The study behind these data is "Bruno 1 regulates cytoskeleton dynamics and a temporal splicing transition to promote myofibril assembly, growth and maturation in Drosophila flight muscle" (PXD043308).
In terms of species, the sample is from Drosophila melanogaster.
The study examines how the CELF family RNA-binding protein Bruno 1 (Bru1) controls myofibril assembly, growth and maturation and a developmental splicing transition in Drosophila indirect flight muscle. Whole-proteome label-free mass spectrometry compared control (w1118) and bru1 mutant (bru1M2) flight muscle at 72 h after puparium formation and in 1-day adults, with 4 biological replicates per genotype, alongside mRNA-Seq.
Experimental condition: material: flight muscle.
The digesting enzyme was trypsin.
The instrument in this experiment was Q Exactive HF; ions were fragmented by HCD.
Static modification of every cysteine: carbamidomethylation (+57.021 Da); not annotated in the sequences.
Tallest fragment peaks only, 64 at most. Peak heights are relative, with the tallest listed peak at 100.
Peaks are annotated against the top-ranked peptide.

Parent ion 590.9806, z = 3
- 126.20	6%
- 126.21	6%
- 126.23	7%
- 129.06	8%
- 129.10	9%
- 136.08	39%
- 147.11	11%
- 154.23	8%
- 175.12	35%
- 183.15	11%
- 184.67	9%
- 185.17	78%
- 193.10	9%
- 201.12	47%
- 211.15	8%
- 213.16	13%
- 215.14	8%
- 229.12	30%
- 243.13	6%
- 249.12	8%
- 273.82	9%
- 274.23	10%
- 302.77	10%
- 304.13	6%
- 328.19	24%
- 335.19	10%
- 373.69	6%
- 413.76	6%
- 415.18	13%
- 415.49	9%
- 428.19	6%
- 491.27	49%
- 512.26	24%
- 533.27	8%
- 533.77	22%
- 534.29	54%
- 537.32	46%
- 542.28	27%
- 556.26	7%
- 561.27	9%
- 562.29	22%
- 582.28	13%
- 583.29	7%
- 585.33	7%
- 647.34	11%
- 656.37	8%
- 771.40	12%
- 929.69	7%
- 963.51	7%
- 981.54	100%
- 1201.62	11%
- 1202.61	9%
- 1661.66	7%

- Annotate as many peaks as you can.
  147.11,y1
335.19,y3
585.33,y5
656.37,y6
771.40,y7
981.54,y9
491.27,y9 2+
1201.62,y11
213.16,b2
328.19,b3
129.10,y1-H2O
963.51,y9-H2O
185.17,a2
415.18,int. DLEG
136.08,immonium Y

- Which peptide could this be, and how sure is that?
  1) VLDLEGYPIDAHLSTK - 0.99

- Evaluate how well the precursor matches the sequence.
  A theoretical m/z of 590.9806 puts the error at 0.0 ppm.

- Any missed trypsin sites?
  None.

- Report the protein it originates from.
  Metaxin-1 homolog (CG9393, Q9VHB6), residues 74 to 89 (shared; other genes: 1).

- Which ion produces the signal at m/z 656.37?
  m/z 656.37 = y6; the last 6 residues (AHLSTK), charge 1+.